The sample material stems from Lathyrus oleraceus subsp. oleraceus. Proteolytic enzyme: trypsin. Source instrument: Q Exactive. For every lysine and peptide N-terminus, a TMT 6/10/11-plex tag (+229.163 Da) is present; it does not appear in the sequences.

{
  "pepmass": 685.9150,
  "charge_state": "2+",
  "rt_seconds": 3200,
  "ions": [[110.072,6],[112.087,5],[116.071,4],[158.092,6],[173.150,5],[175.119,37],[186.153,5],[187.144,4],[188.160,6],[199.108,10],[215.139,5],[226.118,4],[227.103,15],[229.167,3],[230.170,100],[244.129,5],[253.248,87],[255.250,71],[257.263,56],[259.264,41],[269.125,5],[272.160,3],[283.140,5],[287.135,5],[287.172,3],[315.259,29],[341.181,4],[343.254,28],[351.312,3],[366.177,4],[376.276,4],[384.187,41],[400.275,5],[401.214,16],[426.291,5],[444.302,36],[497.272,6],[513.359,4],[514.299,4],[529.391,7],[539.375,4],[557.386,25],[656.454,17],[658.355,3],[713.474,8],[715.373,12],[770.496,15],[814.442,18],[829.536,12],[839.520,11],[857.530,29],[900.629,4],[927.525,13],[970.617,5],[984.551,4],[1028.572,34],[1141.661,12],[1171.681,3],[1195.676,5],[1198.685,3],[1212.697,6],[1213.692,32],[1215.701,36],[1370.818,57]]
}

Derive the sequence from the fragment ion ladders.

The precursor has m/z 685.9150 and charge 2+, which gives a neutral mass of 1369.815 Da.

y series, read from the C-terminus, starting from water plus a proton (19.018):
y1 175.119: +156.101 = R
y3 401.214: +226.095 = a gap (could be E + P, in either order)
y4 514.299: +113.085 = L/I
y6 658.355: +144.056 = a gap (could be G + S, in either order)
y7 715.373: +57.018 = G
y8 814.442: +99.069 = V
y9 927.525: +113.083 = L/I
y10 1028.572: +101.047 = T
From the last y ion to the whole peptide (MH+): 342.25 = L/I with the terminal +229.16

The b-ion series, read from the N-terminus, with a start of 1.007 (one proton):
b1 343.254: +342.247 = L/I with the terminal +229.16
b2 444.302: +101.048 = T
b3 557.386: +113.084 = L/I
b4 656.454: +99.068 = V
b5 713.474: +57.020 = G
b6 770.496: +57.022 = G
b7 857.530: +87.034 = S
b8 970.617: +113.087 = L/I
Going from the last b ion to the whole peptide (MH+ minus water): 382.20 = a gap of unknown composition

That gives LTLVGGSL<gap 226.095>R; these steps do not settle the rest. Any L could be I.

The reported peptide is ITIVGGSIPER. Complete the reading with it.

226.095 Da is PE, whose residues add up to 226.095.
Whole peptide: calculated 1369.813 Da, measured 1369.815.

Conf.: 99%
Ion assignments: 112.087 immonium R-NH3, 158.092 y1-NH3, 175.119 y1, 230.170 cleaved tag, 287.135 y2-NH3, 315.259 a1, 343.254 b1, 384.187 y3-NH3, 401.214 y3, 426.291 b2-H2O, 444.302 b2, 497.272 y4-NH3, 514.299 y4, 529.391 a3, 539.375 b3-H2O, 557.386 b3, 656.454 b4, 658.355 y6, 713.474 b5, 715.373 y7, 770.496 b6, 814.442 y8, 829.536 a7, 839.520 b7-H2O, 857.530 b7, 927.525 y9, 970.617 b8, 1028.572 y10, 1370.818 precursor